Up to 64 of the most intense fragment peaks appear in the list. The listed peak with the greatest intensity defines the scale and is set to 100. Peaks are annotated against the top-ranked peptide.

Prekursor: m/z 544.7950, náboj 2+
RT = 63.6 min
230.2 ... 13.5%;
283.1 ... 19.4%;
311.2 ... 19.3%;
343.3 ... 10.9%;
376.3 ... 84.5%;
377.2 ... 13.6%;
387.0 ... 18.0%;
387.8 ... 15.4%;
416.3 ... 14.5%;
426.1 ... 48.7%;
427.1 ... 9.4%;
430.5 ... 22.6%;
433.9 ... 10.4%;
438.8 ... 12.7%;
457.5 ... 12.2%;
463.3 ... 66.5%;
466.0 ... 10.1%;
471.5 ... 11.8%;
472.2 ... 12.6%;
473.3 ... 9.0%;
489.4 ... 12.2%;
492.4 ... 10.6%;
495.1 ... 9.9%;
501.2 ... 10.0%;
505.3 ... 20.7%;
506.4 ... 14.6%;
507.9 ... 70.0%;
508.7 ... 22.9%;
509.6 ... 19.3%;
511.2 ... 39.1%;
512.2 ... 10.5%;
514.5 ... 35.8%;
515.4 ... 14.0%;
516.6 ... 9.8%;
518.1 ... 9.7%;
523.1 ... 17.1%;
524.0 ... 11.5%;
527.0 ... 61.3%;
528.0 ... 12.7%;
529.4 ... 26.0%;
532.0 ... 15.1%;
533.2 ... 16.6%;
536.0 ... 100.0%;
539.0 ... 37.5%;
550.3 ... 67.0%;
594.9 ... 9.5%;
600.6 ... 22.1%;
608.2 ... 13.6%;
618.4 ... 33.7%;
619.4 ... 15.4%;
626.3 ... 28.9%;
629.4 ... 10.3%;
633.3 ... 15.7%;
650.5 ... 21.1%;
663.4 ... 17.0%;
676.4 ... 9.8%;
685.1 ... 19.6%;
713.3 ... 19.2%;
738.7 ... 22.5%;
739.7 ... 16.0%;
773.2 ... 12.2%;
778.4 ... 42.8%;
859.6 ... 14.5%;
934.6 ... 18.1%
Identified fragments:
y1	376.3
y2	463.3
y3	550.3
y4	663.4
y5	778.4
y6^2	471.5
b2	311.2
b3	426.1
b5	626.3
b6	713.3
a2	283.1
prec-H2O^2	536.0
y1 iso1	377.2
b3 iso1	427.1
Proposed sequence: FYDLSSK[TMT6plex] (very strong)
Mods: a TMT 6/10/11-plex tag on K7
Cleavages seen: 6 of 6
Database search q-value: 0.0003
Protein: 26S proteasome non-ATPase regulatory subunit 13 (PSMD13, Q9UNM6)
Residues whose order the peaks leave open: none

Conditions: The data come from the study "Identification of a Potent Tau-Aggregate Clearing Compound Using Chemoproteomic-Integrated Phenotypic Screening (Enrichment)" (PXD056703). The sample was prepared from Homo sapiens. Recorded for this sample: strain: SH-SY5Y; material: cell lysate; extract: streptavidin enrichment of probe-labelled proteins. Digested with trypsin. Instrument: Orbitrap Fusion Lumos (fragmentation by CID). Fragment tolerance: 0.5 m/z.